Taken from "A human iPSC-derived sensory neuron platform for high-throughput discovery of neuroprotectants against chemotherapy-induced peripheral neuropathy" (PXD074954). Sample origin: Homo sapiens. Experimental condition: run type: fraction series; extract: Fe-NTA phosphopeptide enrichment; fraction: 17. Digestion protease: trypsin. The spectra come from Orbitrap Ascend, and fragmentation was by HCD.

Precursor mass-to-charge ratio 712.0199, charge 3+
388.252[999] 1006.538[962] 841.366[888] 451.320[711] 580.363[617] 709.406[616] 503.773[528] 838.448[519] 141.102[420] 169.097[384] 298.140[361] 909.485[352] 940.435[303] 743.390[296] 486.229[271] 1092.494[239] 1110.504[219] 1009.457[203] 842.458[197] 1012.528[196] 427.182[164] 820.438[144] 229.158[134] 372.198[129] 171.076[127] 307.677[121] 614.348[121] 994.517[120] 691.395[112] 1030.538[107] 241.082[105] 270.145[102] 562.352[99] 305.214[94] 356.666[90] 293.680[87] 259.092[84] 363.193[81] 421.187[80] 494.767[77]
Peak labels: 141.102 internal-PA-28, 169.097 internal-PA, 241.082 internal-EE-18, 259.092 internal-EE, 270.145 internal-TPA, 298.140 internal-PAE, 305.214 cleaved tag, 427.182 internal-PAEE, 451.320 y1, 486.229 b1, 494.767 y6-18^2+, 503.773 y6^2+, 562.352 y2-18, 580.363 y2, 614.348 b3-98, 691.395 y3-18, 709.406 y3, 743.390 b4-98, 820.438 y4-18, 838.448 y4, 841.366 b4, 842.458 b5-98, 909.485 y5, 940.435 b5, 1006.538 y6, 1009.457 b6-18, 1030.538 b7-98, 1110.504 b7-18
Best candidate: [+304.2071]-T[+79.9663]PEEVSTPAEEEK[+304.2071] [0.99]
Mods: a TMTpro tag on the N-terminus, phosphorylation on T1 and a TMTpro tag on K13
Calculated monoisotopic mass: 2133.0376 Da
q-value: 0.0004
Source protein: Ankyrin-2 (ANK2, Q01484)
Location: 3797-3809
Organism: Homo sapiens
Observed mass: 2133.038 Da